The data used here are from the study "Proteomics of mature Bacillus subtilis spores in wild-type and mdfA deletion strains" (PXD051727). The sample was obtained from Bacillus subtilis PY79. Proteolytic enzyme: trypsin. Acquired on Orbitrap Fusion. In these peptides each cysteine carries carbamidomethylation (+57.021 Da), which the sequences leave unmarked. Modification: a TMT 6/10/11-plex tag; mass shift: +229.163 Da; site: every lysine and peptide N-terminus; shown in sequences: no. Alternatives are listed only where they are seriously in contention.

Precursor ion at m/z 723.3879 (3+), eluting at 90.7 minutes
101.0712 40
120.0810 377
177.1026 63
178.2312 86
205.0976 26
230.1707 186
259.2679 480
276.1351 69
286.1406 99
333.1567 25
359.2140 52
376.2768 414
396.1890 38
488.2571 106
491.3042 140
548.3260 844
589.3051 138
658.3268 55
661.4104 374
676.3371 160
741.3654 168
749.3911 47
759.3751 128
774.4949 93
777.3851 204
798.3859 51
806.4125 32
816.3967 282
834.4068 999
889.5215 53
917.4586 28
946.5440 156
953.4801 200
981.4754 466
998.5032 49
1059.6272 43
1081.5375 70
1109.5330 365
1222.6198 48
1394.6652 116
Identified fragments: 376.28 = y1, 491.30 = y2, 548.33 = y3, 661.41 = y4, 774.49 = y5, 889.52 = y6, 946.54 = y7, 1059.63 = y8, 359.21 = b1, 488.26 = b2, 589.31 = b3, 676.34 = b4, 777.39 = b5, 834.41 = b6, 981.48 = b7, 1109.53 = b8, 1222.62 = b9, 1394.67 = b11, 658.33 = b4-18, 759.38 = b5-18, 816.40 = b6-18, 749.39 = a5, 806.41 = a6, 953.48 = a7, 1081.54 = a8, 177.10 = internal-GF-28, 205.10 = internal-GF, 276.14 = internal-FQ, 286.14 = internal-LGD, 333.16 = internal-GFQ, 101.07 = imm. Q, 120.08 = imm. F, 230.17 = cleaved tag
Suggested sequence: EETSTGFQLGDLIGDK (confidence 0.99)
Formula: C89[13C]8H156N20[15N]2O33; Precursor error: +0.2 ppm; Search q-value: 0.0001; Protein: Small ribosomal subunit protein bS1 homolog (ypfD, P38494); Observed mass: 2167.142 Da; Order taken from the database: none